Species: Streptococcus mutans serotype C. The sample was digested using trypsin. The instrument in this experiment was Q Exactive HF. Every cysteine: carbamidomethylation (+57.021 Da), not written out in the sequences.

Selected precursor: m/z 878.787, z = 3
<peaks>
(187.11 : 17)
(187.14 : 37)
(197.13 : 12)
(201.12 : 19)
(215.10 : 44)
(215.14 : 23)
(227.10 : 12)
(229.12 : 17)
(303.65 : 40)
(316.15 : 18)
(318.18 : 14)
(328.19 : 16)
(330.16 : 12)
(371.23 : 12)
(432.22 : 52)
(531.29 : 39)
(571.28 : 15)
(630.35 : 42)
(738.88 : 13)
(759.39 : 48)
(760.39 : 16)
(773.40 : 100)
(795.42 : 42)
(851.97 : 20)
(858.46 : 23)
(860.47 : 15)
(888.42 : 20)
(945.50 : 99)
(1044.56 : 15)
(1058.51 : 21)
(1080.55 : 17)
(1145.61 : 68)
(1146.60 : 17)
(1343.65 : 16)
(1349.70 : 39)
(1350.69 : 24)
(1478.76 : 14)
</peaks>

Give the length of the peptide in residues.
The peptide has 25 residues.

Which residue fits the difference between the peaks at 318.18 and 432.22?
The interval measures 114.04 and matches asparagine (N), residue mass 114.04.

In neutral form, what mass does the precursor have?
2633.339 Da, found by subtracting 1.00728 from the m/z and multiplying the difference by 3.

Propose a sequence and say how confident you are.
VDLTSDIGDLKQGFTVSVEVVNGNK [probable, 90%]

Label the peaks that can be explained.
187.11  a2
187.14  int(LT-CO)
197.13  int(LT-H2O)
201.12  int(TV)
215.10  b2
215.14  int(LT)
229.12  int(DL)
316.15  int(SDI)
318.18  y3
328.19  b3
432.22  y4
531.29  y5
630.35  y6
759.39  y7
858.46  y8
945.50  y9
1044.56  y10
1145.61  y11
1349.70  y13

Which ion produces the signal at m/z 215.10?
m/z 215.10 is labelled b2, which refers to the first 2 residues (VD), charge 1+.